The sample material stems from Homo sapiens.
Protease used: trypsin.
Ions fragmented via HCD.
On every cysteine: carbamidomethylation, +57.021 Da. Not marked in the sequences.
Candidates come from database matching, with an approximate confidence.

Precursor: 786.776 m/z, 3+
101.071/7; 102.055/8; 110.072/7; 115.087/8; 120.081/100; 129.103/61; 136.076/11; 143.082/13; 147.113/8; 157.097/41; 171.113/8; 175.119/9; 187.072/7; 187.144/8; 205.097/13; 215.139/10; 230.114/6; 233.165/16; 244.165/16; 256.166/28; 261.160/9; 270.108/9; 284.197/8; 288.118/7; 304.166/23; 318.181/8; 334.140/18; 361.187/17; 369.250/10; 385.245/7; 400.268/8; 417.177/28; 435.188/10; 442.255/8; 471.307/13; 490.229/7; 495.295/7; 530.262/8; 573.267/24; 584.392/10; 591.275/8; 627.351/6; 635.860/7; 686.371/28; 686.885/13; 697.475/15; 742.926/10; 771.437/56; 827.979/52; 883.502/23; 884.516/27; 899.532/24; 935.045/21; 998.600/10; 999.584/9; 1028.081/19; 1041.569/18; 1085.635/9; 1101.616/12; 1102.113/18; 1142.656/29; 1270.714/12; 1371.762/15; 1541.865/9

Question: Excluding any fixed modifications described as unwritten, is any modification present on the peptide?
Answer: Yes. The peptide carries the following: carbamylation on the N-terminus.

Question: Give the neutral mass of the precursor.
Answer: Neutral mass: 2357.306 Da; formula: (m/z − 1.00728) × 3.

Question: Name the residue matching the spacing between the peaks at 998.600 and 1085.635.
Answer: Gap 87.035: serine (S), residue mass 87.032.

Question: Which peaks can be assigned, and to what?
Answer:
| m/z | ion |
|---|---|
| 147.11 | y1+ +K |
| 244.17 | y2+ +P |
| 400.27 | y3+ +R |
| 471.31 | y4+ +A |
| 584.39 | y5+ +L |
| 697.48 | y6+ +L |
| 899.53 | y8+ +SD |
| 998.60 | y9+ +V |
| 1085.64 | y10+ +S |
| 1142.66 | y11+ +G |
| 1270.71 | y12+ +Q |
| 635.86 | y12++ |
| 1371.76 | y13+ +T |
| 742.93 | y14++ +L |
| 1541.87 | y15+ +G |
| 771.44 | y15++ |
| 827.98 | y16++ +L |
| 884.52 | y17++ +I |
| 935.05 | y18++ +T |
| 1028.08 | y20++ +GE |
| 1101.62 | y21++ +F |
| 157.10 | b1+ +(+43.01)-L |
| 304.17 | b2+ +F |
| 361.19 | b3+ +G |
| 490.23 | b4+ +E |
| 591.28 | b5+ +T |
| 627.35 | y12-NH3++ |
| 573.27 | b5-H2O+ |
| 129.10 | a1+ |
| 171.11 | int. LG |
| 187.07 | int. GE |
| 187.14 | int. TI-CO |
| 205.10 | int. FG |
| 215.14 | int. TI |
| 230.11 | int. TQ |
| 270.11 | int. GET-H2O |
| 284.20 | int. ILG |
| 288.12 | int. GET |
| 334.14 | int. FGE |
| 385.25 | int. TILG |
| 435.19 | int. FGET |
| 101.07 | Imm-Q |
| 102.06 | Imm-E |
| 120.08 | Imm-F |
| 1102.11 | y21++ M+1 |

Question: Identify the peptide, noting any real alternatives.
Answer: (+43.01)-LFGETILGLTQGSVSDLLARPK (very strong)